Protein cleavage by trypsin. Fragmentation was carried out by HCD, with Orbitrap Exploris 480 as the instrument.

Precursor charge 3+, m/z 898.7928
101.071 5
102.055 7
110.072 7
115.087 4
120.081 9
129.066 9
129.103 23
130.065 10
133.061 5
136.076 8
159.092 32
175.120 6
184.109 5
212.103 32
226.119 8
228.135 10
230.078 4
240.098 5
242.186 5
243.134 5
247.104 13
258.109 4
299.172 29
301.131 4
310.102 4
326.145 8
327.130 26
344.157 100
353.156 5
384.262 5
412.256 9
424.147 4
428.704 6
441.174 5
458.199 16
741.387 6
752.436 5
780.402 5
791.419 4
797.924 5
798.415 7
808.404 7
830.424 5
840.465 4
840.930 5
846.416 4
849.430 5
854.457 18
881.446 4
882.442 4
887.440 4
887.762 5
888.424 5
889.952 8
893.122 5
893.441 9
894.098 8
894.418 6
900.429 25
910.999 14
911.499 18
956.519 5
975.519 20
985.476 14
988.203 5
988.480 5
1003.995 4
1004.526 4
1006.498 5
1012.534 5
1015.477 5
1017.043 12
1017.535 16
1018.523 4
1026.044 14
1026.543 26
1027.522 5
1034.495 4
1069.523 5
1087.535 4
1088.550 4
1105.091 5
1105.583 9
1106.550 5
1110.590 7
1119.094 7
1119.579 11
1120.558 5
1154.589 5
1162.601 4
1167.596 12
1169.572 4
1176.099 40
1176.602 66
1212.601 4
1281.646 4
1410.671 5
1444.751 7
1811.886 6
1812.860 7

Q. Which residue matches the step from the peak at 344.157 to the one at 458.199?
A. Difference 114.042, in line with asparagine (N) (residue mass 114.043).

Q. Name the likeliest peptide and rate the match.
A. LNALKPDNRIESEGGLIETWNPNN (high)

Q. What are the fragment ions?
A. 102.055 [E immonium] | 133.061 [y1] | 159.092 [W immonium] | 184.109 [internal-NP-CO] | 212.103 [internal-NP] | 228.135 [b2] | 230.078 [y2-NH3] | 242.186 [internal-LK] | 243.134 [internal-IE] | 247.104 [y2] | 299.172 [b3] | 301.131 [internal-WN] | 326.145 [y3-H2O] | 327.130 [y3-NH3] | 344.157 [y3] | 384.262 [a4] | 412.256 [b4] | 441.174 [y4-NH3] | 458.199 [y4] | 752.436 [b7] | 854.457 [b16²⁺] | 910.999 [b17²⁺] | 911.499 [b17²⁺ isotope] | 975.519 [b18²⁺] | 1017.043 [b19-H2O²⁺] | 1017.535 [b19-NH3²⁺] | 1026.044 [b19²⁺] | 1026.543 [b19²⁺ isotope] | 1119.094 [b20²⁺] | 1167.596 [b21-NH3²⁺] | 1176.099 [b21²⁺] | 1176.602 [b21²⁺ isotope] | 1281.646 [b23²⁺]

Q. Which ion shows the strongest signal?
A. The identity of the m/z 344.157 peak is y3: the last 3 residues (PNN), charge 1+.

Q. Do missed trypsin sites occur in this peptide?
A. 1 skipped, after R9.

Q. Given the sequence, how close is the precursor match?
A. Using the theoretical m/z of 898.7876, one obtains an error of +5.8 ppm.